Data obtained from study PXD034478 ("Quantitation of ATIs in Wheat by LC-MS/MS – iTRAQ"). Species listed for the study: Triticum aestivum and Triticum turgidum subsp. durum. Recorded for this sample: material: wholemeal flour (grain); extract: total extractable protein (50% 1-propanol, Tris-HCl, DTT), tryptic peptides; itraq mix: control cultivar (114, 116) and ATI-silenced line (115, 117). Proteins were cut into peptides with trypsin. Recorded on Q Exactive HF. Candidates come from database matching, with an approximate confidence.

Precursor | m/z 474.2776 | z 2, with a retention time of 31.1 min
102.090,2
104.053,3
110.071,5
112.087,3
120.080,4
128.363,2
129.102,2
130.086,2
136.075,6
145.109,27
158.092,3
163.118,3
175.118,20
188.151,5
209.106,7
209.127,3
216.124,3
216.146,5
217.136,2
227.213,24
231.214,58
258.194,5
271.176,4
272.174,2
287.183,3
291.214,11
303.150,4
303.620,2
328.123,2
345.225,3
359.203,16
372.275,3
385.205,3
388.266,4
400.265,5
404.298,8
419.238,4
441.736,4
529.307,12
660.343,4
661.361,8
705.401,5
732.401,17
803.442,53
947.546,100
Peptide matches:
#1 [iTRAQ4plex]-AALEMLR, probability 0.99
Molecular formula: C38[13C]3H74N11[15N]O11S
Mass error: +1.6 ppm
Bonds covered: 6 of 6
Stretches of unproven order: none
What each peak is: 104.053 imm M | 112.087 imm R-NH3 | 145.109 cleaved tag | 158.092 y1-NH3 | 175.118 y1 | 188.151 a1 | 216.146 b1 | 271.176 y2-NH3 | 287.183 b2 | 372.275 a3 | 400.265 b3 | 419.238 y3 | 529.307 b4 | 660.343 b5 | 661.361 y5 | 732.401 y6 | 947.546 p